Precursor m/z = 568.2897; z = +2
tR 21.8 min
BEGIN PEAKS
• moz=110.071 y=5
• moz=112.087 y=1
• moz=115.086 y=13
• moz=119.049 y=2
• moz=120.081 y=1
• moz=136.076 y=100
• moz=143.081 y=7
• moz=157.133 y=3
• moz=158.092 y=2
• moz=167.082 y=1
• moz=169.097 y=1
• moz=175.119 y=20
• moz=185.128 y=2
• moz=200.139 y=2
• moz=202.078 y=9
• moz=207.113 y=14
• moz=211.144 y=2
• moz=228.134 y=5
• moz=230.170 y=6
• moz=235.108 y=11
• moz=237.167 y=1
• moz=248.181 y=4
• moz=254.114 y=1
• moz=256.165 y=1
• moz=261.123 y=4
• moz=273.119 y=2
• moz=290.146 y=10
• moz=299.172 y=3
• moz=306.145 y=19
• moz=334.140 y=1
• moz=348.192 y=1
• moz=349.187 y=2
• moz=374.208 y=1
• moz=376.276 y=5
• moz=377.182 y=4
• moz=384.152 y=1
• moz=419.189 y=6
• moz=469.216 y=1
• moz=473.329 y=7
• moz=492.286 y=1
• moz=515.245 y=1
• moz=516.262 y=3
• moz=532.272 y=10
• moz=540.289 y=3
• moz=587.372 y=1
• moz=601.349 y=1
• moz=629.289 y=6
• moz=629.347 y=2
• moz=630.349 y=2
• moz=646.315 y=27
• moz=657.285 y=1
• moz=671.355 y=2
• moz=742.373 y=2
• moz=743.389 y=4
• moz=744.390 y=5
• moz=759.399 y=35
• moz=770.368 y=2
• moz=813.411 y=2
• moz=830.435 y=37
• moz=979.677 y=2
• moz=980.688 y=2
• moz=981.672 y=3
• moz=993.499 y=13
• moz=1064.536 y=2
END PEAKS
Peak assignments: 175.119 y1, 290.146 y2, 419.189 y3, 532.272 y4, 646.315 y5, 759.399 y6, 830.435 y7, 993.499 y8, 1064.536 y9, 143.081 b2, 306.145 b3, 377.182 b4, 158.092 y1-NH3, 273.119 y2-NH3, 515.245 y4-NH3, 629.289 y5-NH3, 742.373 y6-NH3, 813.411 y7-NH3, 115.086 a2, 349.187 a4, 157.133 int AL-CO, 185.128 int AL, 200.139 int LN-CO, 207.113 int AY-CO, 228.134 int LN, 235.108 int AY, 299.172 int ALN, 348.192 int YAL, 112.087 imm(R-NH3), 136.076 imm(Y)
Call: AAYALNLEDR (99%)
Elemental formula: C49H78N14O17 | Calculated mass: 1134.5669 Da | Intensity explained: 80% | Measured neutral mass: 1134.565 Da | Residues the ladder does not order: none

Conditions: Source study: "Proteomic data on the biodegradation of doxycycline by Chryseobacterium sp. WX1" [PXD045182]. The sample is from Chryseobacterium sp. P567. The sample: strain: WX1; material: cells; time: 24 h; medium: doxycycline degradation medium. The protease here was trypsin. Instrument = Orbitrap Exploris 480; fragmentation = HCD.